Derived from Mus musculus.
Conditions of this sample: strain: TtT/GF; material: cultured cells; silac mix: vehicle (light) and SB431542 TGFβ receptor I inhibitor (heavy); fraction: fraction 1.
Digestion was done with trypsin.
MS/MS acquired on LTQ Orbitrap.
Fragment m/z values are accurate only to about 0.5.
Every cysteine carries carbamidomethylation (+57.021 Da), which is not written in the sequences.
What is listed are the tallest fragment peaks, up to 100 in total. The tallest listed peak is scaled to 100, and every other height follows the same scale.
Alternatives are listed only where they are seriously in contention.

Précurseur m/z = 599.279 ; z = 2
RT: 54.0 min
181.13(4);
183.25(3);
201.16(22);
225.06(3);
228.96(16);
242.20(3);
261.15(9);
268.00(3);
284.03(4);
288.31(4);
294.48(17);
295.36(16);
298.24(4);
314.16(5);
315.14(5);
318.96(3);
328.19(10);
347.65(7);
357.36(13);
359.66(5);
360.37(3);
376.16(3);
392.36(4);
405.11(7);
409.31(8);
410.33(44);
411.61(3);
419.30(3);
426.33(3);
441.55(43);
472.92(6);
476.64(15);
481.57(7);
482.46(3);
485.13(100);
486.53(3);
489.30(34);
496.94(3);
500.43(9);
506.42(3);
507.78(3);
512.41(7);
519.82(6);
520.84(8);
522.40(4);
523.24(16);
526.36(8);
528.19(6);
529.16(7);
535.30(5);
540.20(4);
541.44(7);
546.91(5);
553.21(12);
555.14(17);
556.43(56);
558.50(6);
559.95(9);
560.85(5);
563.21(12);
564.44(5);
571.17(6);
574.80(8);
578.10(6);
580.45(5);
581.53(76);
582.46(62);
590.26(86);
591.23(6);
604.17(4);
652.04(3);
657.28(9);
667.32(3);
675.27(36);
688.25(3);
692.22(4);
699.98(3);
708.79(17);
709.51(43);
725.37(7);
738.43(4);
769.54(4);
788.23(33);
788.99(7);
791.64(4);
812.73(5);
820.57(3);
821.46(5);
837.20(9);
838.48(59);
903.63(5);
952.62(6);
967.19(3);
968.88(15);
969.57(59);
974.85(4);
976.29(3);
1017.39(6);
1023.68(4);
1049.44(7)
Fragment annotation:
m/z 181.13: y1 +R[+6.0201]
m/z 410.33: y3 +DN
m/z 523.24: y4 +I
m/z 709.51: y6 +DA
m/z 838.48: y7 +E
m/z 969.57: y8 +M
m/z 485.13: y8 2+
m/z 228.96: b2 +DI
m/z 360.37: b3 +M
m/z 489.30: b4 +E
m/z 604.17: b5 +D
m/z 675.27: b6 +A
m/z 788.23: b7 +I
m/z 1017.39: b9 +DN
m/z 820.57: y7-H2O
m/z 821.46: y7-NH3
m/z 657.28: b6-H2O
m/z 201.16: a2
m/z 590.26: parent-H2O 2+
Peptide: DIMEDAIDNR[+6.0201] [99%]
Mods: a heavy SILAC label on R10 | Elemental formula: C41[13C]6H78N14O20S | Bond coverage: 7 of 9 | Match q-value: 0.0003 | Organism: Mus musculus | Measured neutral mass: 1196.543 Da | Residues whose order the peaks leave open: D1-I2, D8-N9